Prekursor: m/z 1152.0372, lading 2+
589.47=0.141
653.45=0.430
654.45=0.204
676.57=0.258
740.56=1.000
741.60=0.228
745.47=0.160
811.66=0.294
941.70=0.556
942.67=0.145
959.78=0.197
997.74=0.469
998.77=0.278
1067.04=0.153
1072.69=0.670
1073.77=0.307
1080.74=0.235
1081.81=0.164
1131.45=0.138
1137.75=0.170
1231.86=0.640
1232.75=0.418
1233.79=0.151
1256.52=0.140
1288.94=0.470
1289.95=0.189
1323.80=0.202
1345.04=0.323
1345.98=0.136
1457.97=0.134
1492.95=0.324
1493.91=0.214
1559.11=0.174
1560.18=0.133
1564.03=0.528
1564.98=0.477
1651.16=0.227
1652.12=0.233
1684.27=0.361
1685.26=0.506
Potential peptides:
1) [+42.0106]-ASSDQDVTLLSFWASPFSM[+15.9949]R	probable, 90%
Chemical formula: C102H151N25O34S; Calculated monoisotopic mass: 2302.0576 Da; Mass error: +1.0 ppm; Intensity explained: 77%; Backbone bonds with an ion: 8 of 19
Explained peaks:
653.45,y5
654.45,y5 13C
740.56,y6
741.60,y6 13C
745.47,b7
811.66,y7
941.70,b9-H2O
959.78,b9
997.74,y8
998.77,y8 13C
1072.69,b10
1073.77,b10 13C
1231.86,y10
1232.75,y10 13C
1288.94,b12-H2O
1289.95,b12-H2O 13C
1345.04,y11
1345.98,y11 13C
1457.97,y12
1492.95,b13
1493.91,b13 13C
1559.11,y13
1560.18,y13 13C
1564.03,b14
1564.98,b14 13C
1651.16,b15
1652.12,b15 13C

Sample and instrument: The sample was taken from Selaginella moellendorffii. The sample: run type: fraction series; material: green tissue; extract: native protein extract, size exclusion chromatography; fraction: SEC fraction 26. Protein digestion was performed with trypsin. Instrument for these spectra: Orbitrap Fusion Lumos. Low-resolution MS/MS; allow 0.5 m/z on fragment masses.